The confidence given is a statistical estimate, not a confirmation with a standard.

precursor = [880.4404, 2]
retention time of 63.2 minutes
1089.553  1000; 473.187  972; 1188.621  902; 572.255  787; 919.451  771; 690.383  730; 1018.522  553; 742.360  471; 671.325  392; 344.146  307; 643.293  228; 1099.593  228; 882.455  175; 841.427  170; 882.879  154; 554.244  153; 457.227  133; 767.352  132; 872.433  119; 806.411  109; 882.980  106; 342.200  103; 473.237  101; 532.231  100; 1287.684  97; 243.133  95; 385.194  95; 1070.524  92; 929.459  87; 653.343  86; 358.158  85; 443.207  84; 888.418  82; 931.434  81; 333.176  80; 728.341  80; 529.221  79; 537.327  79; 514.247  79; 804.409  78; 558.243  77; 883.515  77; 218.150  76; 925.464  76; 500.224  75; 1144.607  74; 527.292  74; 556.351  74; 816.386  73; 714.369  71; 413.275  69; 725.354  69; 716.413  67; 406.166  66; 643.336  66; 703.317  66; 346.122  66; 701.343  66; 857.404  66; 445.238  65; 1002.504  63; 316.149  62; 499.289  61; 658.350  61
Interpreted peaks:
218.150 y2
333.176 y3
690.383 y6
919.451 y8
1018.522 y9
1089.553 y10
1188.621 y11
1287.684 y12
344.146 b3
473.187 b4
572.255 b5
671.325 b6
742.360 b7
841.427 b8
554.244 b5-H2O
316.149 a3
714.369 a7
243.133 internal IE
342.200 internal IEV
358.158 internal DIE
457.227 internal DIEV
473.237 internal DPFI
Best hit: DDIEVVAVNDPFIDAK
Confidence: 99%
Competing matches: none
PTMs: none; Theoretical neutral mass: 1758.8676 Da; Share of listed intensity explained: 68%; Bonds covered: 9 of 15; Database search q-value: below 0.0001; Stretches of unproven order: D1-I3, N9-D10, P11-I13, A15-K16

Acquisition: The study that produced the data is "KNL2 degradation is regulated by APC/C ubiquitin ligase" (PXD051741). The sample was prepared from Arabidopsis thaliana. Experimental condition: extract: IgG bead affinity purification, in-gel tryptic digest. The digest was prepared with trypsin. Analysis was carried out on maXis.